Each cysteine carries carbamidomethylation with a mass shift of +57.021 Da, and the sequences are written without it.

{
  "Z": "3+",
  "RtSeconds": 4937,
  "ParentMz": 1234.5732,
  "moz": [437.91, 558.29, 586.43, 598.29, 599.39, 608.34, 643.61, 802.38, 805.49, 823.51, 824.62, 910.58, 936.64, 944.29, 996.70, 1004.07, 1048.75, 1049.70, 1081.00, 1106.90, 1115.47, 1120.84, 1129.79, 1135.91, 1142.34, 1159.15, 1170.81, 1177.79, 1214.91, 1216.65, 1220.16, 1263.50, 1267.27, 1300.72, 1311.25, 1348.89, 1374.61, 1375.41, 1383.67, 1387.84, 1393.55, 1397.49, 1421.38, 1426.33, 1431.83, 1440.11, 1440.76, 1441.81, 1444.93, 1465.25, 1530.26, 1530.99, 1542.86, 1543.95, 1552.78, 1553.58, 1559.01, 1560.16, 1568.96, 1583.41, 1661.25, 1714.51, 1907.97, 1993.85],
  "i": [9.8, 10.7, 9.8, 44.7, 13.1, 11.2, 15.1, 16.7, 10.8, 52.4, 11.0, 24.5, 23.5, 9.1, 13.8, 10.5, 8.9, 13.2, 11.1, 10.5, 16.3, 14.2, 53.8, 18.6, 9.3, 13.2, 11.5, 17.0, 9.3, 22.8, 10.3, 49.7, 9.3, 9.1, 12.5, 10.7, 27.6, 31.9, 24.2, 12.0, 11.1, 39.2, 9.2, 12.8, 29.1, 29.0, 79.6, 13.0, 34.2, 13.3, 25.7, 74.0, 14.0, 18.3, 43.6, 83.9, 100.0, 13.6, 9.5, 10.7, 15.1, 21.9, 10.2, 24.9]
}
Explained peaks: 598.29 = y5, 823.51 = y7 +PQ, 936.64 = y8 +L, 1170.81 = y10 +SF, 1004.07 = y18^2+, 1081.00 = y20^2+ +PG, 1129.79 = y21^2+ +P, 1214.91 = y23^2+ +P[+15.9949]G, 1263.50 = y24^2+ +P, 1530.26 = y30^2+, 1559.01 = y31^2+ +G, 586.43 = b7, 910.58 = b11, 1177.79 = b14 +P[+15.9949]PG, 1387.84 = b16 +PP[+15.9949], 1444.93 = b17 +G, 1135.91 = b26^2+, 1383.67 = b30^2+, 1440.11 = b31^2+ +L, 1552.78 = b33^2+ +PQ, 805.49 = y7-H2O, 1300.72 = y11-NH3, 1543.95 = b33-H2O^2+, 558.29 = a7, 1120.84 = y21-H2O^2+ or b13, 599.39 = y5 iso1, 824.62 = y7 iso1
Best hit: TGDSGPAGPP[+15.9949]GP[+15.9949]PGPP[+15.9949]GPPGP[+15.9949]PSGGYDFSFLPQPPQEK
Confidence: long shot, 15%
Alternative assignments: TGDSGPAGP[+15.9949]PGPP[+15.9949]GPP[+15.9949]GPPGP[+15.9949]PSGGYDFSFLPQPPQEK [long shot, 15%]
Localization is not certain.
Neutral mass: 3700.698 Da

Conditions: Sample source (organism): Mus musculus. The sample: strain: C57BL/6J; material: soleus muscle; treatment: hypergravity. The protease used was trypsin. MS instrument: LTQ Orbitrap Elite. MS2 resolution: low (0.5 m/z tolerance).